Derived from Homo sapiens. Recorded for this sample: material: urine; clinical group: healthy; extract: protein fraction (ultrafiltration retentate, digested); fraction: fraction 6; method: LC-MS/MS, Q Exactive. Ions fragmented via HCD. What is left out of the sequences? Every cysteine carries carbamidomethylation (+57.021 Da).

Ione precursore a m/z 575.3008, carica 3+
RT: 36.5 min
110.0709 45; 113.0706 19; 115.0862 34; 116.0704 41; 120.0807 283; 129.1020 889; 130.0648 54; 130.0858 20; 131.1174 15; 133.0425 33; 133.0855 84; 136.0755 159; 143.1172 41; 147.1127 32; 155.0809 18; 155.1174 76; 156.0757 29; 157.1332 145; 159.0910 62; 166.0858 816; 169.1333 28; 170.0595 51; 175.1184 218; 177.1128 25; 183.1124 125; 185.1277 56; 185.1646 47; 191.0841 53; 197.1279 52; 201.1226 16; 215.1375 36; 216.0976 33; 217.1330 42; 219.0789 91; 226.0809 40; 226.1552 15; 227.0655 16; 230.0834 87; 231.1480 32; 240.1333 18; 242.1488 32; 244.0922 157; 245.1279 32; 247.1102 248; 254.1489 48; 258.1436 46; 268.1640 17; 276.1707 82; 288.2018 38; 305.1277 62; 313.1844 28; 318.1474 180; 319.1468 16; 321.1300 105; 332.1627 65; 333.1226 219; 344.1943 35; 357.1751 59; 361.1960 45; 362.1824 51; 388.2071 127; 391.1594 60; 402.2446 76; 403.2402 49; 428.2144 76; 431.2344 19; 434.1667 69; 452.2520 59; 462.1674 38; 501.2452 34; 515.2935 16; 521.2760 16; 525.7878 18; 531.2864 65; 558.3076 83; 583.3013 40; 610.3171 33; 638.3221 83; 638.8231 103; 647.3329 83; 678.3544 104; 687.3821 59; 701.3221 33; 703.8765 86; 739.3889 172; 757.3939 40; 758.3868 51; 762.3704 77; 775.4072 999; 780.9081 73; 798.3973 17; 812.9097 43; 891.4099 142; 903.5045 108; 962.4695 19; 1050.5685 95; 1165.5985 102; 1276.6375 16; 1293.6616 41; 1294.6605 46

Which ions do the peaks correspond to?
175.1184 -> y1, 288.2018 -> y2, 402.2446 -> y3, 531.2864 -> y4, 678.3544 -> y5, 775.4072 -> y6, 388.2071 -> y6++, 903.5045 -> y7, 452.2520 -> y7++, 1050.5685 -> y8, 525.7878 -> y8++, 1165.5985 -> y9, 583.3013 -> y9++, 1293.6616 -> y10, 647.3329 -> y10++, 703.8765 -> y11++, 739.3889 -> y12++, 812.9097 -> y13++, 247.1102 -> b2, 318.1474 -> b3, 431.2344 -> b4, 757.3939 -> y6-H2O, 758.3868 -> y6-NH3, 1276.6375 -> y10-NH3, 638.3221 -> y10-H2O++, 638.8231 -> y10-NH3++, 780.9081 -> y13-CH4SO++, 183.1124 -> b2-CH4SO, 254.1489 -> b3-CH4SO, 610.3171 -> b6-CH4SO, 313.1844 -> internal-AIQ, 332.1627 -> internal-M(+15.99)AI, 357.1751 -> internal-IQD, 391.1594 -> internal-QDF, 428.2144 -> internal-AIQD, 120.0807 -> F immonium, 1294.6605 -> y10 M+1

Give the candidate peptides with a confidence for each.
VM(+15.99)AIQDFKPFENLR - firm